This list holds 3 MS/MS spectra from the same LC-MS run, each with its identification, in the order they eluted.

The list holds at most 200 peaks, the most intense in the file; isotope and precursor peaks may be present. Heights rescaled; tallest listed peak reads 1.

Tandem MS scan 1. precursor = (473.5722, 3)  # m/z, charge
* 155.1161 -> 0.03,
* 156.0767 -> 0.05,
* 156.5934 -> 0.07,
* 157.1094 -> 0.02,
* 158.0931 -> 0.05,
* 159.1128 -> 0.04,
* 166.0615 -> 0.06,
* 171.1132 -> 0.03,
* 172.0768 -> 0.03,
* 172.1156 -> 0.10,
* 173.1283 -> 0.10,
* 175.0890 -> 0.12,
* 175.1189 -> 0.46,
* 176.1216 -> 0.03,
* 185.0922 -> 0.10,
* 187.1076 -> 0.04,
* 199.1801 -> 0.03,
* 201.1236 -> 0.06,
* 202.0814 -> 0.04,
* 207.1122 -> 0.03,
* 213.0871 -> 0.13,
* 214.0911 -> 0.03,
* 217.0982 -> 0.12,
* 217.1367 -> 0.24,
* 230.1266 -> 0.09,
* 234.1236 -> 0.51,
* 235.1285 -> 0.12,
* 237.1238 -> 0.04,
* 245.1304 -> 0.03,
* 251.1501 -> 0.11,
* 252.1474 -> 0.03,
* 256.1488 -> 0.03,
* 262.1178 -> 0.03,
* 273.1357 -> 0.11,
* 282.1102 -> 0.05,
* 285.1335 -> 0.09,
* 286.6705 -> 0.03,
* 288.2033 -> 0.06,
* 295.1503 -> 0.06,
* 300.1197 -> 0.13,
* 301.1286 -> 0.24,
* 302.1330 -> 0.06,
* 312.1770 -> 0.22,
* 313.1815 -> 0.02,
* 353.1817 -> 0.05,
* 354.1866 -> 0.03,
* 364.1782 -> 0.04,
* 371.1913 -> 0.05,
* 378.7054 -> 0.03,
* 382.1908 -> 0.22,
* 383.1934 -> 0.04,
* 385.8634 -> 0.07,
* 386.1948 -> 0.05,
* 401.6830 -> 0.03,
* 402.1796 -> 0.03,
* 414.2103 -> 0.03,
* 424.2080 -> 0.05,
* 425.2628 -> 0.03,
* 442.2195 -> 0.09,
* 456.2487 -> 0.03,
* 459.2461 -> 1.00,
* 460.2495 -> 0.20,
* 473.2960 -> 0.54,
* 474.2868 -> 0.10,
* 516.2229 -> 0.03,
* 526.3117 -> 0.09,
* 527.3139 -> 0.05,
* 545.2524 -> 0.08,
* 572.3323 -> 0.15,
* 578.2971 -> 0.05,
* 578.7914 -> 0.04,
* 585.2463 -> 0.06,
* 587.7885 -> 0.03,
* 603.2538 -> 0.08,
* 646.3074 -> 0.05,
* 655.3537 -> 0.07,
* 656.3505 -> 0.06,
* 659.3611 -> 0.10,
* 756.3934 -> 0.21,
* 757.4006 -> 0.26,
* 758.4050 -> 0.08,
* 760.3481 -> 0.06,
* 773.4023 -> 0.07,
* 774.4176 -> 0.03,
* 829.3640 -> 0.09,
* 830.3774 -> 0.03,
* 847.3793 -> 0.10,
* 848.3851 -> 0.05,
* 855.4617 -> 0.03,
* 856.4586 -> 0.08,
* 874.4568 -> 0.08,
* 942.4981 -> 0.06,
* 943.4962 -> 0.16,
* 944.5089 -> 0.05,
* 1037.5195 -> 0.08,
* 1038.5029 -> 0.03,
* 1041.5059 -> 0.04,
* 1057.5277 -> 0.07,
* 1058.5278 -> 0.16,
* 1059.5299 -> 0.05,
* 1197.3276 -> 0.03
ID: MLHYTNSIFHR [0.99]
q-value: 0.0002
Explained peaks: 459.2461 y3 | 175.1189 y1 | 217.1367 a2 | 301.1286 int(HY) | 382.1908 b3 | 312.1770 y2 | 756.3934 y6-NH3 | 460.2495 y3 isotope | 572.3323 y4 | 273.1357 b4²⁺ | 251.1501 int(LH) | 173.1283 int(SI-CO) | 847.3793 b7 | 659.3611 y5 | 230.1266 y3²⁺ | 829.3640 b7-H2O | 285.1335 int(FH) | 442.2195 y3-NH3 | 874.4568 y7 | 1037.5195 y8 | 545.2524 b4 | 856.4586 y7-H2O | 773.4023 y6 | 156.5934 y2²⁺ | 295.1503 y2-NH3 | 302.1330 int(HY) isotope | 201.1236 int(SI) | 760.3481 b6 | 158.0931 y1-NH3 | 848.3851 b7 isotope | 646.3074 b5 | 578.7914 y9-H2O²⁺ | 383.1934 b3 isotope | 364.1782 b3-H2O | 202.0814 int(NS) | 587.7885 y9²⁺ | 402.1796 int(HYT) | 516.2229 int(HYTN) | 245.1304 b2 | 286.6705 y4²⁺ | 176.1216 y1 isotope | 414.2103 int(LHY) | 313.1815 y2 isotope | 157.1094 y1-H2O
Probably mixed in: NFPDSVTETHLR, 3+, precursor 472.57. Ions: 262.1178 b2 | 288.2033 y2 | 425.2628 y3 | 526.3117 y4 | 655.3537 y5 | 942.4981 y8 | 1057.5277 y9

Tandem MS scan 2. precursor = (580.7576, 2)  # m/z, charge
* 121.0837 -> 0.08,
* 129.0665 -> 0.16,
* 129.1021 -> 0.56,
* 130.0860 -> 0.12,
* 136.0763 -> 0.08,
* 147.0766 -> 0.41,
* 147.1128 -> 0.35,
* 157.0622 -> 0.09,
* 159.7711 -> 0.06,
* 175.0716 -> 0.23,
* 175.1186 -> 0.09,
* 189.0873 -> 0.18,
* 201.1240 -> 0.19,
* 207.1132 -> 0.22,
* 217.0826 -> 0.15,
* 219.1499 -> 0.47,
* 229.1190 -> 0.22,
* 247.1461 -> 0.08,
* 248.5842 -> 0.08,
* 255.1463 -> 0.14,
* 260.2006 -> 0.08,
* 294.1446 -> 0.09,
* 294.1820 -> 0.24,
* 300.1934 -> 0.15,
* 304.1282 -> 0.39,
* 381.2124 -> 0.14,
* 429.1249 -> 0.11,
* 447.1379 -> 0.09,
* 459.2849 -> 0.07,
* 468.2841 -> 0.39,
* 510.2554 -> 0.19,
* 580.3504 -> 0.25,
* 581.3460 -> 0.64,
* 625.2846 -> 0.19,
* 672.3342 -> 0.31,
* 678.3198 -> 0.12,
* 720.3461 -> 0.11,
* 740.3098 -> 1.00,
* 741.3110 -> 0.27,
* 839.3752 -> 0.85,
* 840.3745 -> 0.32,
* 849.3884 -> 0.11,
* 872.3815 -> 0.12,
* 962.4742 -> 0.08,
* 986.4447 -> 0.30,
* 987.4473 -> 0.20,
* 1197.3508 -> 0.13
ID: SSFVDDESFK [0.99]
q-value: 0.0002
Explained peaks: 740.3098 y6 | 839.3752 y7 | 129.1021 y1-H2O | 219.1499 int(FV-CO) | 147.0766 a2 | 304.1282 b3-H2O | 147.1128 y1 | 840.3745 y7 isotope | 986.4447 y8 | 741.3110 y6 isotope | 294.1820 y2 | 175.0716 b2 | 987.4473 y8 isotope | 625.2846 y5 | 510.2554 y4 | 189.0873 int(ES-CO) | 217.0826 int(ES) | 381.2124 y3 | 130.0860 y1-NH3 | 447.1379 int(DDES) | 157.0622 b2-H2O | 294.1446 a3 | 247.1461 int(FV)

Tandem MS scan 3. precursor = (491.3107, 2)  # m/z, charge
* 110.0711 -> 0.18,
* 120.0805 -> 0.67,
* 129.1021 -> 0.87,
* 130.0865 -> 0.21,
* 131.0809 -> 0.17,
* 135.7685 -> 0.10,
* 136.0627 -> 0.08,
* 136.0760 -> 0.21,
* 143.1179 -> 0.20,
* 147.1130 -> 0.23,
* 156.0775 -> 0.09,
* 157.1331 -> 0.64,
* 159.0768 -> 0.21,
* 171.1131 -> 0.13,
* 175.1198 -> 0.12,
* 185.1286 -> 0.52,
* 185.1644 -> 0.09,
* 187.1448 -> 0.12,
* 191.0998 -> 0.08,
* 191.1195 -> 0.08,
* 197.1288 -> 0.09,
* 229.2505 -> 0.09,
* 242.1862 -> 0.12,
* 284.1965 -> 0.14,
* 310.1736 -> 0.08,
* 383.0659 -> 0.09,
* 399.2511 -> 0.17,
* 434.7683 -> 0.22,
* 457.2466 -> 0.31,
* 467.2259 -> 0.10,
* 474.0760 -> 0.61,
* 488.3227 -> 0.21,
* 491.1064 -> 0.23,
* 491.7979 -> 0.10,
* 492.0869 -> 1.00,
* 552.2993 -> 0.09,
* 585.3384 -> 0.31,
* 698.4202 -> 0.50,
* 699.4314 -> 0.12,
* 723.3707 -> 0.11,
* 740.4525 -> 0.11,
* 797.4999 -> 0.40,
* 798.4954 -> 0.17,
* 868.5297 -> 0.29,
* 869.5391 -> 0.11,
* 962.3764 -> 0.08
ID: LAVLKFYK [0.99]
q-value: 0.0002
Explained peaks: 129.1021 y1-H2O | 120.0805 imm(F) | 157.1331 a2 | 185.1286 b2 | 698.4202 y5 | 797.4999 y6 | 457.2466 y3 | 585.3384 y4 | 868.5297 y7 | 147.1130 y1 | 434.7683 y7²⁺ | 130.0865 y1-NH3 | 136.0760 imm(Y) | 488.3227 int(VLKF) | 143.1179 int(AV-CO) | 399.2511 y6²⁺ | 284.1965 b3 | 171.1131 int(AV) | 242.1862 int(LK) | 869.5391 y7 isotope | 310.1736 y2

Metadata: BioID proximity labelling in gametocytes, streptavidin enrichment of biotinylated proteins, then LC-MS/MS proteomics. The digesting enzyme was trypsin. Fragmentation | HCD.